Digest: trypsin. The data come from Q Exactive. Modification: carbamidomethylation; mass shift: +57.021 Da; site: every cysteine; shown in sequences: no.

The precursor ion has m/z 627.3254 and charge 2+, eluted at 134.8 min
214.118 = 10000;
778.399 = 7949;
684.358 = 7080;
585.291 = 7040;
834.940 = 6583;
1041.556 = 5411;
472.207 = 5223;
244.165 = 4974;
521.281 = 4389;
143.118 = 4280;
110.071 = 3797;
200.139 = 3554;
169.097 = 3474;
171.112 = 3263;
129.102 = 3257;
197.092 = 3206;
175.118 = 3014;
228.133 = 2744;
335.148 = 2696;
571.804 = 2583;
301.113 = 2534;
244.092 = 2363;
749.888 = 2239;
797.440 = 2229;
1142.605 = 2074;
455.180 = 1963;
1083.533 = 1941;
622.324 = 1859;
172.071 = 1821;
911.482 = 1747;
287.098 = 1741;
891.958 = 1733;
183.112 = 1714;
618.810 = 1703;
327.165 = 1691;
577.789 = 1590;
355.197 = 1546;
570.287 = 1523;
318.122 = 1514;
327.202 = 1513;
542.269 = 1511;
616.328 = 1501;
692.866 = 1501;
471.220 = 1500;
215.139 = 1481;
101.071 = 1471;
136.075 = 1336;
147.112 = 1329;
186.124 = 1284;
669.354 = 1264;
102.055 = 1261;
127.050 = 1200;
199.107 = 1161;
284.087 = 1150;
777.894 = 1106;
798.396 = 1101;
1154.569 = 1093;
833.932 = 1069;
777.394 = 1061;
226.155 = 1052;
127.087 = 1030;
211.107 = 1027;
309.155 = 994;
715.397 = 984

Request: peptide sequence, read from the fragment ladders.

Converting the precursor at m/z 627.3254 (2+) to neutral mass gives 1252.636 Da.

y ladder, starting at 19.018 for water plus a proton, read from the C-terminus:
y1 175.118: +156.100 = R
y2 335.148: +160.030 = C(+57.02)
y3 472.207: +137.059 = H
y4 585.291: +113.084 = L/I
y5 684.358: +99.067 = V
y6 797.440: +113.082 = L/I
y7 911.482: +114.042 = N
y9 1083.533: +172.051 = possibly D + G
y10 1154.569: +71.036 = A
From the last y ion to the whole peptide (MH+): 99.07 = V

We read the b series from the N-terminus, starting from a proton (1.007):
b2 171.112: +170.105 = possibly A + V, or G + L/I
b3 228.133: +57.021 = G
b? 570.287: +342.154 = a stretch of undetermined residues
b? 669.354: +99.067 = V

Between the cleavages of b 228.133 and y 911.482, by the precursor mass: 115.04 = D

The peptide VAGDNLVIHCR is the match, with a theoretical mass of 1252.635 Da. Telling L from I takes more than these masses.

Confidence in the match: very high, 99%
Fragment ions:
ion	m/z
immonium H	110.071
a2	143.118
b2	171.112
y1	175.118
a3	200.139
b3	228.133
int AGD	244.092
int GDN	287.098
y2-NH3	318.122
y2	335.148
y3-NH3	455.180
y3	472.207
y9^2	542.269
b6	570.287
y10^2	577.789
y4	585.291
p-NH3^2	618.810
b7	669.354
y5	684.358
y6	797.440
y7	911.482
y9	1083.533
y10	1154.569
Likely co-fragmented peptide: VNLGNELTPTQVKDEPK/3 at m/z 628.00, with y1 147.112, b2 214.118, y2 244.165, b3 327.202, y5 616.328, y6 715.397, y9 1041.556, y10 1142.605